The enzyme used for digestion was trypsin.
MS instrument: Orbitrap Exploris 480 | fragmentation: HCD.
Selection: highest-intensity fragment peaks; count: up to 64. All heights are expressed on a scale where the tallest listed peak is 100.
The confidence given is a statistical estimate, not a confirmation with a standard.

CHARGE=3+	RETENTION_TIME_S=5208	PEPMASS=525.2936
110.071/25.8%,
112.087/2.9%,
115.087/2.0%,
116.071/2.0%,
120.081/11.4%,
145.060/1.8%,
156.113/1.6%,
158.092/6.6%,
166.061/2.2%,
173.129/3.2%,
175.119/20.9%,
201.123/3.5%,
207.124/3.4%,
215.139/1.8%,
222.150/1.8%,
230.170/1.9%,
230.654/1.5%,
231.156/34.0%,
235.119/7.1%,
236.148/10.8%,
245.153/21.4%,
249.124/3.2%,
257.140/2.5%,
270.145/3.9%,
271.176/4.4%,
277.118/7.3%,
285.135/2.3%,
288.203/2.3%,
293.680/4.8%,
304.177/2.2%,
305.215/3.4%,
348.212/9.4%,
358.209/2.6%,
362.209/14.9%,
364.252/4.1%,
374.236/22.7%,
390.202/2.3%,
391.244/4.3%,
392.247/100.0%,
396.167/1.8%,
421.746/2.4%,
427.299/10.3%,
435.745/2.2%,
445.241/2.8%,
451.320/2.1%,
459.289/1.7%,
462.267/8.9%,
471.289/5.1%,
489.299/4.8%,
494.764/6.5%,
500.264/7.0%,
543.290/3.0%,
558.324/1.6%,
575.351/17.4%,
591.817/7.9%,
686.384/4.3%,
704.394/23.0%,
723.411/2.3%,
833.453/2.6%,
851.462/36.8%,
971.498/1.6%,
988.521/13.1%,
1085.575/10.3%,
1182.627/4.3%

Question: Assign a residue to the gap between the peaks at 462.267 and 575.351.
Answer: Difference 113.084, in line with leucine or isoleucine (L/I) (residue mass 113.084).

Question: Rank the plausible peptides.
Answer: [TMTpro]-SPPHFELSSLR
Assignment confidence: 99%

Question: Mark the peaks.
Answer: 110.071 Imm-H, 112.087 Imm-R-NH3, 120.081 Imm-F, 158.092 y(1)-NH3, 173.129 int. LS-CO, 175.119 y(1), 201.123 int. LS, 207.124 int. PH-CO, 235.119 int. PH, 249.124 int. FE-CO, 257.140 int. HF-CO, 271.176 y(2)-NH3, 277.118 int. FE, 285.135 int. HF, 288.203 y(2), 305.215 cleaved tag, 358.209 y(3)-NH3, 362.209 b(4)(2+), 364.252 a(1), 390.202 int. FEL, 392.247 b(1), 435.745 b(5)(2+), 445.241 y(4)-NH3, 462.267 y(4), 471.289 b(2)-H2O, 489.299 b(2), 494.764 y(8)(2+), 500.264 b(6)(2+), 543.290 y(9)(2+), 558.324 y(5)-NH3, 575.351 y(5), 591.817 y(10)(2+), 686.384 y(6)-H2O, 704.394 y(6), 723.411 b(4), 833.453 y(7)-H2O, 851.462 y(7), 971.498 y(8)-NH3, 988.521 y(8), 1085.575 y(9), 1182.627 y(10)

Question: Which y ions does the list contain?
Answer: y1, y2, y4, y5, y6, y7, y8, y9 and y10.

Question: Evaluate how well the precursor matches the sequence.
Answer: From the calculated m/z, 525.2934, an error of +0.3 ppm follows.

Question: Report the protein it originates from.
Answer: Titin (TTN, Q8WZ42), residues 33058 to 33068.

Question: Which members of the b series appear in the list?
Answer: b1, b2, b4, b5 and b6.